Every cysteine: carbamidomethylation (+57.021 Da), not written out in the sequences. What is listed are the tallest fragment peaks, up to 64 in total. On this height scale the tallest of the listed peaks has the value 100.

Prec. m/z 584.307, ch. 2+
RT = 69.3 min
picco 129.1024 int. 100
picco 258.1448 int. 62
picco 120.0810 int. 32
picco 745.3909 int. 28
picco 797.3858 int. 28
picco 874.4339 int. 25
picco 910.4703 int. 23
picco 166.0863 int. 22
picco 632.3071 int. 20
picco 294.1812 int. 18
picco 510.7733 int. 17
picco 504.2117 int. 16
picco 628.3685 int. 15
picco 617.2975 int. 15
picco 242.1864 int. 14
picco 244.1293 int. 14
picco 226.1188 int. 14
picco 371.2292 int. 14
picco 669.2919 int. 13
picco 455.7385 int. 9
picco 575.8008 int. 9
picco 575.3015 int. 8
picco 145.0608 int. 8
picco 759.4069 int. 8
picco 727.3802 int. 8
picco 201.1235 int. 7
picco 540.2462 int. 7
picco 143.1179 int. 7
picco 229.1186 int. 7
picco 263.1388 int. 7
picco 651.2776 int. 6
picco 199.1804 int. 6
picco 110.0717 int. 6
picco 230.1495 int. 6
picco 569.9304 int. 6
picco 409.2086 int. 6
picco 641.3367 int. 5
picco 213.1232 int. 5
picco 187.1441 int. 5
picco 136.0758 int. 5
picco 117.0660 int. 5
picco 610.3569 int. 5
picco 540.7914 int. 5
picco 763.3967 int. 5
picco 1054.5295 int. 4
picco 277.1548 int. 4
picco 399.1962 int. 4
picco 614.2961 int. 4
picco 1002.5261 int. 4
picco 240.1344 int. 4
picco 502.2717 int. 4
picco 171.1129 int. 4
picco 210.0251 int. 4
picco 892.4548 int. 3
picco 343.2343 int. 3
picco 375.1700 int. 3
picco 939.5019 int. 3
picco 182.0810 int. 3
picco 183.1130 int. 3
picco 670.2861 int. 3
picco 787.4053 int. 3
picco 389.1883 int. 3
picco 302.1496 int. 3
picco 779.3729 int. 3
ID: SGILKEMDKF - very strong, 99%
Modifications: none | Molecular formula: C52H86N12O16S | Calculated monoisotopic mass: 1166.6005 Da | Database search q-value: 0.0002 | Precursor neutral mass: 1166.599 Da | Order not fixed by the main ion series: none
Fragment annotation: 258.1448 b3 | 120.0810 Imm-F | 797.3858 y6 | 874.4339 b8 | 910.4703 y7 | 166.0863 y1 | 294.1812 y2 | 504.2117 internal-KEMD | 628.3685 b6 | 242.1864 internal-LK | 244.1293 internal-DK | 371.2292 b4 | 669.2919 y5 | 455.7385 y7(2+) | 575.8008 parent-H2O(2+) iso1 | 575.3015 parent-H2O(2+) | 145.0608 b2 | 759.4069 b7 | 540.2462 y4 | 143.1179 internal-GI-CO | 651.2776 y5-H2O | 230.1495 a3 | 409.2086 y3 | 117.0660 a2 | 610.3569 b6-H2O | 540.7914 y9(2+) | 277.1548 y2-NH3 | 399.1962 y6(2+) | 1002.5261 b9 | 240.1344 b3-H2O | 502.2717 internal-LKEM | 171.1129 internal-GI | 892.4548 y7-H2O | 343.2343 a4 | 375.1700 internal-MDK | 389.1883 internal-KEM | 779.3729 y6-H2O

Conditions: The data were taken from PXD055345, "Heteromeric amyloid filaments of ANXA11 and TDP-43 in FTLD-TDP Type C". Taxon: Homo sapiens. The protease used was chymotrypsin. Instrument and fragmentation method: Q Exactive Plus, HCD.